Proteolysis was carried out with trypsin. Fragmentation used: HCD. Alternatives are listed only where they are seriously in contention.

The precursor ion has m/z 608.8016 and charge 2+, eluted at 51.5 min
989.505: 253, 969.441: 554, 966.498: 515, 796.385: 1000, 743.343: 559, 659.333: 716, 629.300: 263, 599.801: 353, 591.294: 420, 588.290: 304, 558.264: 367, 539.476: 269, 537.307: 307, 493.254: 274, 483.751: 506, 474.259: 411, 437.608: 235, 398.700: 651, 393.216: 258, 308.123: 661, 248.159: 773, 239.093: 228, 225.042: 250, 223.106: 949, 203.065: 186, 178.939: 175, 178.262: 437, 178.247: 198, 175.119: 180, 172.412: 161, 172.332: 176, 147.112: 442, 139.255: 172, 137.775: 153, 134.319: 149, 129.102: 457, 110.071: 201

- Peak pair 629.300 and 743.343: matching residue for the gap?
  Gap 114.043: asparagine (N), residue mass 114.043.

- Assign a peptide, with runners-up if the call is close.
  SYGLHANPETK
Probability: 99%

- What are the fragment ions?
  y1 at 147.112, y2 at 248.159, y5 at 588.290, y6 at 659.333, y7 at 796.385, y7++ at 398.700, y9 at 966.498, y9++ at 483.751, b3 at 308.123, b5 at 558.264, b6 at 629.300, b7 at 743.343, b9 at 969.441, y1-H2O at 129.102, a2 at 223.106, immonium H at 110.071

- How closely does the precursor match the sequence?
  Theoretical m/z = 608.8015, thus error = +0.2 ppm.

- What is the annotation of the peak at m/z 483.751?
  At m/z 483.751 the ion is y9++, which denotes the last 9 residues (GLHANPETK), charge 2+.